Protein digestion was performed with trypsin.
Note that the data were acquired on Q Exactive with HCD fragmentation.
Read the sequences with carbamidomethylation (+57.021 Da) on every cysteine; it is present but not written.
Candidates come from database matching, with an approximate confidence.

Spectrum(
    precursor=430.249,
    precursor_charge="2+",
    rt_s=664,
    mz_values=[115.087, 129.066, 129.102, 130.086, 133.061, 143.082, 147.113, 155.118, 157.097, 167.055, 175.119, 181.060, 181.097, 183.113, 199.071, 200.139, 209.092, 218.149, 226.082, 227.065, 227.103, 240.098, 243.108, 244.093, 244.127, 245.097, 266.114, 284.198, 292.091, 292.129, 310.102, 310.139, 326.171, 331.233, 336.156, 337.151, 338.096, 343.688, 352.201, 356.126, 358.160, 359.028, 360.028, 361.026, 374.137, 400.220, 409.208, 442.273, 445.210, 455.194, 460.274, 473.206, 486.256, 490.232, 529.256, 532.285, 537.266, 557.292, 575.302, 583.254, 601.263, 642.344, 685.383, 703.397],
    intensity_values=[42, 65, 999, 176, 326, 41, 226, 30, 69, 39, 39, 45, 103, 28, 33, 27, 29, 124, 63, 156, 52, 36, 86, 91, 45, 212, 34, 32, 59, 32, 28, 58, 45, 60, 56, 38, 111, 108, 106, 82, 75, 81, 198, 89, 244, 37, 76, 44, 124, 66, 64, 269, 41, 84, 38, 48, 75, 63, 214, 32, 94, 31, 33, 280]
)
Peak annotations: y1 147.113, y2 218.149, y3 331.233, y4 460.274, y5 575.302, y6 703.397, y6++ 352.201, b2 157.097, b4 400.220, b5 529.256, b6 642.344, y1-NH3 130.086, y2-H2O 200.139, y5-H2O 557.292, y6-H2O 685.383, y6-NH3++ 343.688, a2 129.102, internal-KD 244.127, internal-DEL 358.160, internal-KDEL 486.256
ID: GVKDELAK (confident)
Calculated mass: 858.4811 Da
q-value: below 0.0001
Measured neutral mass: 858.483 Da
Stretches of unproven order: G1-V2